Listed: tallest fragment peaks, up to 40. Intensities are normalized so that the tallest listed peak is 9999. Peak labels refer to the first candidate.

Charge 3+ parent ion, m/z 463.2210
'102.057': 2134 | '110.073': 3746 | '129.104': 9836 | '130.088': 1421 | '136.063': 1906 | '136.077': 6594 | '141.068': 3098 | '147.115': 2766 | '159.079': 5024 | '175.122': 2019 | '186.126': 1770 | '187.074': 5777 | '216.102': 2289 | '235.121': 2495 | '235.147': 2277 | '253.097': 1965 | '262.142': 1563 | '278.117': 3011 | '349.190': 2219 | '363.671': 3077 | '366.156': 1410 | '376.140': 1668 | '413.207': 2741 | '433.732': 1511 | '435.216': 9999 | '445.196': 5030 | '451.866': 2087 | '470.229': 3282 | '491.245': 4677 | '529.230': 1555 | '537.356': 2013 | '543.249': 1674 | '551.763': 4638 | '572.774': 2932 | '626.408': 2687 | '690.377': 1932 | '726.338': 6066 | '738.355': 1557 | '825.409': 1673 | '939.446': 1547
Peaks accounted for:
| m/z | ion |
|---|---|
| 175.12 | y1 |
| 726.34 | y6 |
| 363.67 | y6^2 |
| 825.41 | y7 |
| 413.21 | y7^2 |
| 939.45 | y8 |
| 470.23 | y8^2 |
| 551.76 | y9^2 |
| 187.07 | b2 |
| 543.25 | y9-NH3^2 |
| 159.08 | a2 |
| 366.16 | GH[Carbamidomethyl]N internal |
| 102.06 | imm. E |
| 110.07 | imm. H |
| 136.08 | imm. Y |
Peptide matches:
1) GEVYNVGGH[Carbamidomethyl]NER | 65%
2) GEVYNVGGHNE[Carbamidomethyl]R | 5%
3) another sequence or form | 30%
The peaks do not settle the modification site.
Observed mass: 1386.641 Da

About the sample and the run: Cleavage enzyme: trypsin. These are HCD spectra acquired on Q Exactive HF-X.